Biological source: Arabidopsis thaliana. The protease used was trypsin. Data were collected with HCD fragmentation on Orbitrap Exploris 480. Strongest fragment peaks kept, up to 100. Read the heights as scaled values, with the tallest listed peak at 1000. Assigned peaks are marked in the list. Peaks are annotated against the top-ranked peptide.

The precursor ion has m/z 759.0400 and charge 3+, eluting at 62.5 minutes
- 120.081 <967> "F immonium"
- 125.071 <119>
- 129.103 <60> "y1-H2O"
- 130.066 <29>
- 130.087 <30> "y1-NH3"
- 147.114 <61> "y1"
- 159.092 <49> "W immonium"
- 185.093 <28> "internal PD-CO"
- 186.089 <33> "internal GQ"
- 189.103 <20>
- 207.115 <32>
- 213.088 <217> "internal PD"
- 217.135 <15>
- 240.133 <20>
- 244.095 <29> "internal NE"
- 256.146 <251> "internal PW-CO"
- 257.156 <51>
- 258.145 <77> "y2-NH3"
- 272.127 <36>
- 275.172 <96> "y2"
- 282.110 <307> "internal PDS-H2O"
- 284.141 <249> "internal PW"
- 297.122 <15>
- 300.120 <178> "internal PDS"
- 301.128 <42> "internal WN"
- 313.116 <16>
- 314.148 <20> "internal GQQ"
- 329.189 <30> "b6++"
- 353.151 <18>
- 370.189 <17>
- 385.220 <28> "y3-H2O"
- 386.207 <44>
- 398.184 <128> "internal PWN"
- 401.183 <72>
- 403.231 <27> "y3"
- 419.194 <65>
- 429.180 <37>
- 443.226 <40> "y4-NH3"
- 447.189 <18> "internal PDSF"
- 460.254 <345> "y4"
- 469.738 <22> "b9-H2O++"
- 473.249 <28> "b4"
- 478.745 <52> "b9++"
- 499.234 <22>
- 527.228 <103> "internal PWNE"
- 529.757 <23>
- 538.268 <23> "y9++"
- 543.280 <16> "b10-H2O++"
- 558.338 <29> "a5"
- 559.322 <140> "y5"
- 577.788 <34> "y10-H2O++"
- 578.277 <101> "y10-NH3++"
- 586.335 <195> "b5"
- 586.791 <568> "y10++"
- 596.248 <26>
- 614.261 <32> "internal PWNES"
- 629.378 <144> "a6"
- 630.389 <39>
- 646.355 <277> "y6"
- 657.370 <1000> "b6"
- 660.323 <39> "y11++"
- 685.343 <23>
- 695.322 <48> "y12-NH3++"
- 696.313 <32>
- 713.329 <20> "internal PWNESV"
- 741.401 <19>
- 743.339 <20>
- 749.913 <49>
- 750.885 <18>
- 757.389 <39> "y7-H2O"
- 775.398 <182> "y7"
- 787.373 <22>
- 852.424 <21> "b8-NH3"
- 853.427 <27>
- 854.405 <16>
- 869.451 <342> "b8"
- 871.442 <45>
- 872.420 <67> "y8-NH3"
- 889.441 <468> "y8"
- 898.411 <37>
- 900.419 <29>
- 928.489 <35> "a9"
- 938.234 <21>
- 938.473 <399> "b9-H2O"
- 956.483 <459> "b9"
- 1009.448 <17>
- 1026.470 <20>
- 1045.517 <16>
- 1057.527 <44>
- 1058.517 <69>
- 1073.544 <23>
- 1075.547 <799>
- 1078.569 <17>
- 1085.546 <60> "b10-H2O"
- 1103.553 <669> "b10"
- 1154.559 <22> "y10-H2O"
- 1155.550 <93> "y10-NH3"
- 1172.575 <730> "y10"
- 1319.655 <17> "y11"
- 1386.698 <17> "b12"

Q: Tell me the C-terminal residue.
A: K = lysine.

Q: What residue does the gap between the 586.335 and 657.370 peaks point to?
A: Observed difference: 71.035. Matching residue: alanine (A). Residue mass: 71.037.

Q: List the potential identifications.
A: RQTSLAPDSFPWNESVGQQK (prob. 99%)

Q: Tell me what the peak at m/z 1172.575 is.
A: m/z 1172.575 represents y10, namely the last 10 residues (PWNESVGQQK), charge 1+.

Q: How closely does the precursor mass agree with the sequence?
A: The m/z should be 759.0416 in theory, so the error is -2.1 ppm.